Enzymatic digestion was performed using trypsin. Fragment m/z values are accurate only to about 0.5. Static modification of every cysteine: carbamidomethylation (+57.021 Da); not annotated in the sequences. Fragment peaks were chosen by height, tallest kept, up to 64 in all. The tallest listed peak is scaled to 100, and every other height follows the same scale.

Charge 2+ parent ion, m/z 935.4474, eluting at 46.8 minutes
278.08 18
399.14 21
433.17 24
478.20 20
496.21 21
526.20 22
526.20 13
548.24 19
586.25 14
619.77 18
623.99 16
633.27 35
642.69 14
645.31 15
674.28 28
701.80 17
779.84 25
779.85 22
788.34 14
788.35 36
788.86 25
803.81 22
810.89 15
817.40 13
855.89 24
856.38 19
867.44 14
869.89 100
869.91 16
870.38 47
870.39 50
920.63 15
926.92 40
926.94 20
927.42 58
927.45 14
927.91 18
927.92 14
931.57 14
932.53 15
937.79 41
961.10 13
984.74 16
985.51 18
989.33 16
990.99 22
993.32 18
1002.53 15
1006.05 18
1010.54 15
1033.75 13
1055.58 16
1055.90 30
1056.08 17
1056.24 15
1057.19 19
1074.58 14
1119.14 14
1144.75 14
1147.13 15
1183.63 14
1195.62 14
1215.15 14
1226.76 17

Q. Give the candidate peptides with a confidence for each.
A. SYFQFLSHINHSNYL (confidence 95%)

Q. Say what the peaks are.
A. y4-H2O at 478.20, y4 at 496.21, b4 at 526.20, y5 at 633.27, a5 at 645.31, b13 2+ at 788.35, b7-NH3 at 856.38, b14 2+ at 869.89, precursor-NH3 2+ at 927.42, b8 at 1010.54

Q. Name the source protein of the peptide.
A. Cytochrome c oxidase subunit 1 (CoI, Q34463), residues 481 to 495.

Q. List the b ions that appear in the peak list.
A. b4, b8, b13 and b14.